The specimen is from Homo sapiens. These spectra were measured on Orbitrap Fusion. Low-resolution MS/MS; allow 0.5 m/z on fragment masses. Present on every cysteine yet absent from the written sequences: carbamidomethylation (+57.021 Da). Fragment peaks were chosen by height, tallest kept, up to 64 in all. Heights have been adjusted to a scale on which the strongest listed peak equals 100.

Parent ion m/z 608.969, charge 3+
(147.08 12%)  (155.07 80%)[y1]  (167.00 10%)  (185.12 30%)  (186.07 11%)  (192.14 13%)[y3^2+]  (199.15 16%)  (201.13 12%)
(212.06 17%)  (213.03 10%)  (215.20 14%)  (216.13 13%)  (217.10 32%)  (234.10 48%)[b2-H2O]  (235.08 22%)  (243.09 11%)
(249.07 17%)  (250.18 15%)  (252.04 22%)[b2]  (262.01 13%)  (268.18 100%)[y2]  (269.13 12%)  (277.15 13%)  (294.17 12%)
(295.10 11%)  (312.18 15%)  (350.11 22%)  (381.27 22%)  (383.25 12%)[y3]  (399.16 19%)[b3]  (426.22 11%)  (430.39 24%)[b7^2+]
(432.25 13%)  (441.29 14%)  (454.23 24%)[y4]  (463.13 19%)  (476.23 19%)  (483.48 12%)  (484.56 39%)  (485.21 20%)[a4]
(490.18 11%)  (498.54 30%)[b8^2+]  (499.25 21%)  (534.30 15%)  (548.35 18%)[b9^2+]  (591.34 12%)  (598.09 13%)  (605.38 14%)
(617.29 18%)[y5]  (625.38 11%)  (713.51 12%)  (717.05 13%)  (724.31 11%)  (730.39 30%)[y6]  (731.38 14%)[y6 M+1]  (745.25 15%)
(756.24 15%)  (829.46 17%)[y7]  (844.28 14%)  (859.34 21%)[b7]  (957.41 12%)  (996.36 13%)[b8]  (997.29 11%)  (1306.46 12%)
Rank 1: DK[Label:13C(6)15N(2)]FNECGHVLYADIK[Label:13C(6)15N(2)]
Est. probability: 99%
Molecular formula: C68[13C]12H121N17[15N]4O25S | Explained intensity: 43% | From protein: Heterogeneous nuclear ribonucleoprotein M (HNRNPM, P52272) | Protein positions: 671-685 | Precursor neutral mass: 1823.885 Da | Residues the ladder does not order: D1-K2, N4-G7